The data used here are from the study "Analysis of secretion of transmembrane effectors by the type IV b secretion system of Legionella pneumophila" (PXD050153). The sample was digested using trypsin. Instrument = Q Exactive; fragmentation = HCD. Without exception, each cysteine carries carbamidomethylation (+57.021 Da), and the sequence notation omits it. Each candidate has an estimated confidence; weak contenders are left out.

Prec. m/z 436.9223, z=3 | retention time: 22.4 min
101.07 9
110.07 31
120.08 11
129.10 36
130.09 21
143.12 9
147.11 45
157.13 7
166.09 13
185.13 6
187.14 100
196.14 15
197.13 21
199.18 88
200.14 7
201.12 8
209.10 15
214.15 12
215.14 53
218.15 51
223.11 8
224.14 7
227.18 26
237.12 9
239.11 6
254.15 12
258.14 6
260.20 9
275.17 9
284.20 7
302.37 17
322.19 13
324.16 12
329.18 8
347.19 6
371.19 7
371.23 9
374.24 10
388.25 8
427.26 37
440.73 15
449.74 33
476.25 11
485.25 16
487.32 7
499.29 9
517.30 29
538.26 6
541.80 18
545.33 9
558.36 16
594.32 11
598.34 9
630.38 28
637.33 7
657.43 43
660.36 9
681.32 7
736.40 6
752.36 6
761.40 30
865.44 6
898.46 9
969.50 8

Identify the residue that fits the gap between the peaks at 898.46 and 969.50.
For a gap of 71.04, the match is alanine (A), with residue mass 71.04.

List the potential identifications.
1. LLLAHTDVVEAK, high

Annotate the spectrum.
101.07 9 none
110.07 31 immonium H
120.08 11 none
129.10 36 y(1)-18
130.09 21 y(1)-17
143.12 9 none
147.11 45 y(1)
157.13 7 none
166.09 13 none
185.13 6 none
187.14 100 none
196.14 15 none
197.13 21 none
199.18 88 a(2)
200.14 7 y(2)-18
201.12 8 y(2)-17
209.10 15 none
214.15 12 none
215.14 53 none
218.15 51 y(2)
223.11 8 none
224.14 7 none
227.18 26 b(2)
237.12 9 none
239.11 6 none
254.15 12 none
258.14 6 none
260.20 9 none
275.17 9 none
284.20 7 none
302.37 17 none
322.19 13 LAH internal
324.16 12 none
329.18 8 y(3)-18
347.19 6 y(3)
371.19 7 none
371.23 9 none
374.24 10 none
388.25 8 none
427.26 37 none
440.73 15 y(8)-18^2
449.74 33 y(8)^2
476.25 11 y(9)-18^2
485.25 16 y(9)^2
487.32 7 none
499.29 9 none
517.30 29 none
538.26 6 none
541.80 18 y(10)^2
545.33 9 y(5)
558.36 16 none
594.32 11 none
598.34 9 y(11)^2
630.38 28 none
637.33 7 none
657.43 43 none
660.36 9 y(6)
681.32 7 none
736.40 6 none
752.36 6 none
761.40 30 y(7)
865.44 6 none
898.46 9 y(8)
969.50 8 y(9)

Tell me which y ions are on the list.
y1, y2, y3, y5, y6, y7, y8, y9, y10 and y11.

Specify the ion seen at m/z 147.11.
m/z: 147.11 | Ion: y(1) | Description: the last residue (K), charge 1+